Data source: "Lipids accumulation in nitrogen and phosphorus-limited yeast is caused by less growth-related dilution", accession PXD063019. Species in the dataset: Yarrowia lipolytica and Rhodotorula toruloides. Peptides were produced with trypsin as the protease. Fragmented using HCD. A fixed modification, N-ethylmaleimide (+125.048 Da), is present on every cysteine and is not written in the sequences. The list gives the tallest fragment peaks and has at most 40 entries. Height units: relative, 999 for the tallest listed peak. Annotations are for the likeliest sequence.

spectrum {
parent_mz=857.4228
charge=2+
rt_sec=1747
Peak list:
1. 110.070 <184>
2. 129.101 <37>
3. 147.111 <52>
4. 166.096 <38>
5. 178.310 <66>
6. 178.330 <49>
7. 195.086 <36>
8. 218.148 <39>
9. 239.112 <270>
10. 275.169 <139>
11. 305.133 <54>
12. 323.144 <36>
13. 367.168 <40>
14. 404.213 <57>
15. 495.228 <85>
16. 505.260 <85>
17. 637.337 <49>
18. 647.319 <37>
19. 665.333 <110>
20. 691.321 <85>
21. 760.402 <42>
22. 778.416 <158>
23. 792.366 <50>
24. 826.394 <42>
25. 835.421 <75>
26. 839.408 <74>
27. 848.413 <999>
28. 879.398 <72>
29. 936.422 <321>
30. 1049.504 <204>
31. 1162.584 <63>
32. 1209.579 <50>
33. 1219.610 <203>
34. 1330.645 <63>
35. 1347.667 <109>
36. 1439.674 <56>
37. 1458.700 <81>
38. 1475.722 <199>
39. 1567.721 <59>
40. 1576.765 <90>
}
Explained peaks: 110.070 is immonium H; 129.101 is y1-H2O; 147.111 is y1; 218.148 is y2; 239.112 is b2; 275.169 is y3; 367.168 is b3; 404.213 is y4; 495.228 is b4; 505.260 is y5; 637.337 is a6; 647.319 is b6-H2O; 665.333 is b6; 691.321 is y7; 760.402 is b7-H2O; 778.416 is b7; 792.366 is y8; 848.413 is p-H2O++; 879.398 is y9; 936.422 is y10; 1049.504 is y11; 1162.584 is y12; 1209.579 is b12; 1219.610 is y13; 1330.645 is y14-NH3; 1347.667 is y14; 1439.674 is b14; 1458.700 is y15-NH3; 1475.722 is y15; 1567.721 is b16; 1576.765 is y16
Putative peptide: HTQQGLLGSTGETEGAK, 0.99
PTMs: none; Molecular formula: C70H116N22O28; Explained intensity: 90%; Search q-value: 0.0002; Residues the ladder does not order: G11-E12